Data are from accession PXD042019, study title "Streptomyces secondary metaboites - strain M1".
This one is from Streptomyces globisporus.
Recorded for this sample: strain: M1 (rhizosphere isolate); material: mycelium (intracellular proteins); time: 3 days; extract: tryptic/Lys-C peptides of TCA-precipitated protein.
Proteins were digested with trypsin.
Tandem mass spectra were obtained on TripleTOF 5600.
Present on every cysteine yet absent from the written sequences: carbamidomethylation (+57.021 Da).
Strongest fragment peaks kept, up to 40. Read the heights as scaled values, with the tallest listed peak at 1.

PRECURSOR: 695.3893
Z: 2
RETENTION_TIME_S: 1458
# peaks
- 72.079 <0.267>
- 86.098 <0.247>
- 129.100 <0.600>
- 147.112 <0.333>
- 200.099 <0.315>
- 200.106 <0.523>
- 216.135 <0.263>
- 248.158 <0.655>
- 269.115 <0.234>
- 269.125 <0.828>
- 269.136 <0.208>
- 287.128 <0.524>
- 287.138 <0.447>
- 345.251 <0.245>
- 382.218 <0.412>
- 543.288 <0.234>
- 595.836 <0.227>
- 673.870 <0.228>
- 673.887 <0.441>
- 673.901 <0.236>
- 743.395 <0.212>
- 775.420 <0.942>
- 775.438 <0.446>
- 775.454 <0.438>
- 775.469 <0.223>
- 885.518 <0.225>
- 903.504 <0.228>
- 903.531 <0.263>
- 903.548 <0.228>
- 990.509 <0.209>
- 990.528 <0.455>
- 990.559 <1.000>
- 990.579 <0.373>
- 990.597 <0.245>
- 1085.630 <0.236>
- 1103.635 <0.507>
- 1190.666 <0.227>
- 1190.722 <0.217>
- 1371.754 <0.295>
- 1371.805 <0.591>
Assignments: y1 +K at 147.112 | y2 +T at 248.158 | y8 at 775.438 | y9 +K at 903.531 | y10 +S at 990.559 | y11 +L at 1103.635 | y12 +S at 1190.666 | y12^2+ at 595.836 | b2 +[Carbamyl]-GV at 200.106 | b3 +S at 287.138 | y9-H2O at 885.518 | y11-H2O at 1085.630 | b3-H2O at 269.125 | int. SK at 216.135 | immonium V at 72.079 | immonium L/I at 86.098
Candidate peptides:
- [Carbamyl]-GVSLSKGGNVSLTK: 85%
Molecular formula: C58H104N18O21 | Theoretical neutral mass: 1388.7623 Da | Precursor error: +1.2 ppm | Intensity explained: 45% | Bond coverage: 7 of 13 | Order not shown by the fragments: G1-V2, G7-L12